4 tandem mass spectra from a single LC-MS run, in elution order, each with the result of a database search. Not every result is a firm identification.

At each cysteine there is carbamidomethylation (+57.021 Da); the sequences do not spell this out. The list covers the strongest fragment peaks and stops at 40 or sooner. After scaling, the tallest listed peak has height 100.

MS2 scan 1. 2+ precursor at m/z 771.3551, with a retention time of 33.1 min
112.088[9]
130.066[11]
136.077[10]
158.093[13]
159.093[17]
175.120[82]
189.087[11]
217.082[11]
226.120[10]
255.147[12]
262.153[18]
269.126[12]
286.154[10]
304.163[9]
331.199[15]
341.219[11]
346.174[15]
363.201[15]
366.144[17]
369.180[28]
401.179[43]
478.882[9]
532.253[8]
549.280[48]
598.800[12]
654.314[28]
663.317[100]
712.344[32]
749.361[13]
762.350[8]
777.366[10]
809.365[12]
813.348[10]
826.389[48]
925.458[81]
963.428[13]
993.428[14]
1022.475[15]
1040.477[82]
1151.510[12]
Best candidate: TDERDVNYWTSR - almost certain, 99%
Protein: Hepatitis A virus cellular receptor 2 (HAVCR2, Q8TDQ0) | Residues: 70-81 | Observed mass: 1540.696 Da | Order not fixed by the main ion series: T1-D2
Ion assignments: 663.317 y10++, 175.120 y1+, 1040.477 y8+, 925.458 y7+, 549.280 y4+, 826.389 y6+, 401.179 internal DER, 712.344 y5+, 654.314 y10-H2O++, 262.153 y2+, 159.093 Imm-W, 346.174 y3-NH3+, 363.201 y3+, 1022.475 y8-H2O+, 993.428 b8+, 158.093 y1-NH3+, 809.365 y6-NH3+, 598.800 y9++, 189.087 a2+, 217.082 b2+, 286.154 internal ER, 136.077 Imm-Y, 813.348 b7-NH3+, 112.088 Imm-R-NH3, 762.350 precursor-H2O++, 532.253 y4-NH3+

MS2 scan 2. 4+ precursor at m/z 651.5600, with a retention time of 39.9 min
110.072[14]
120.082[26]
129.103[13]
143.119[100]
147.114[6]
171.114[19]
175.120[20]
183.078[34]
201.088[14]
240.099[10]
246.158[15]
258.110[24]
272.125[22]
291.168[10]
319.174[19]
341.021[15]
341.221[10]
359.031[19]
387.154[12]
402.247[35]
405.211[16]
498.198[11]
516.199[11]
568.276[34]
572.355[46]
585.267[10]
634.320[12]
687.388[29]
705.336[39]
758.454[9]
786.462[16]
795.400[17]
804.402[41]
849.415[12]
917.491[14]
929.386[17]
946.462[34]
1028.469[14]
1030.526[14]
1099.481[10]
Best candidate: GIDSEGHAANFVETEQIVHYNGSK picked at isotope +1 - less likely, 35%; else GIDSEGHAANFVETEQ(deam)IVHYNGSK - less likely, 35%; else GIDSEGHAAN(deam)FVETEQIVHYNGSK - less likely, 20%
Protein: Phosphatidylinositol-3-phosphatase SAC1 (SACM1L, Q9NTJ5) | Residues: 227-250 | Observed mass: 2602.211 Da (M+1 peak)
Ion assignments (best match): 143.119 a2+, 804.402 y7+, 705.336 y6+, 568.276 y5+, 120.082 Imm-F, 171.114 b2+, 405.211 y4+, 917.491 y8+, 110.072 Imm-H, 129.103 y1-H2O+, 291.168 y3+, 1099.481 b11+, 341.221 internal QIV, 147.114 y1+

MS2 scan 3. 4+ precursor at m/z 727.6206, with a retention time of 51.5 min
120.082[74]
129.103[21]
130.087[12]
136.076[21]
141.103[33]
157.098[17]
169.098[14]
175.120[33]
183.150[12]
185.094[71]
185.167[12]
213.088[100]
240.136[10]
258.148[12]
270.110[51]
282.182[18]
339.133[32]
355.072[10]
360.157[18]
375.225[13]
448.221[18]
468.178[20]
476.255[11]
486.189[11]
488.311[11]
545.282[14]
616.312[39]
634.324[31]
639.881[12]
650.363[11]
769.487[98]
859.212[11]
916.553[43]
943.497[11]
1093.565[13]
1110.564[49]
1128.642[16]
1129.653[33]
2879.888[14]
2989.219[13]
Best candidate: APPPPSSPPPGGAPDGSEPSPDFPALLVEK - highly likely, 90%
Protein: Phosphatidylinositol 3-kinase regulatory subunit beta (PIK3R2, O00459) | Residues: 257-286 | Observed mass: 2906.453 Da | Order not fixed by the main ion series: A1-P2, P3-S7, P8-A13, P14-S20, P21-D22, P24-L26, V28-K30
Ion assignments: 213.088 internal PD, 769.487 y7+, 120.082 Imm-F, 185.094 internal PS, 270.110 internal PDG, 1110.564 b13+, 916.553 y8+, 616.312 b7-H2O+, 141.103 a2+, 634.324 b7+, 129.103 y1-H2O+, 360.157 internal PDF, 282.182 internal PAL, 157.098 internal PS-CO, 1128.642 y10+, 169.098 b2+, 375.225 y3+, 130.087 y1-NH3+, 258.148 y2-H2O+, 486.189 internal PDGSE, 488.311 y4+, 476.255 internal PPPPS

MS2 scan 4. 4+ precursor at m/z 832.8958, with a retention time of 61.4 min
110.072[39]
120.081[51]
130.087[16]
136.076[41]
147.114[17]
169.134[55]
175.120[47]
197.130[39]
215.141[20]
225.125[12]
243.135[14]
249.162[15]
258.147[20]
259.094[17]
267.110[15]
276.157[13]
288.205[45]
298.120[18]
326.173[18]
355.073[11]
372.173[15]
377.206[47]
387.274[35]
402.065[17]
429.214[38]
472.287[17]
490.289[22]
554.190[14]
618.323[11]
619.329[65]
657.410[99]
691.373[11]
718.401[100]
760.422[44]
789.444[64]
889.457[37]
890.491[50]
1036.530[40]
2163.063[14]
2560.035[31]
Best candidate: HEDGDSN(deam)GTFFVYHAIYLEELTAVELTEK - highly likely, 85%; else none of these - less likely, 15%
Protein: Alpha-globin transcription factor CP2 (TFCP2, Q12800) | Residues: 415-443 | Observed mass: 3327.554 Da | Order not fixed by the main ion series: H1-E2, D3-D5, S6-L21
Ion assignments: 718.401 y6+, 619.329 y5+, 789.444 y7+, 120.081 Imm-F, 890.491 y8+, 377.206 y3+, 136.076 Imm-Y, 110.072 Imm-H, 197.130 internal LT-H2O, 490.289 y4+, 215.141 internal LT, 258.147 y2-H2O+, 472.287 y4-H2O+, 147.114 y1+, 259.094 internal EE, 130.087 y1-NH3+, 267.110 b2+, 554.190 b5+, 243.135 internal LE, 276.157 y2+, 225.125 internal LE-H2O

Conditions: Species: Homo sapiens. For digestion, trypsin was used. Fragmentation was carried out by HCD.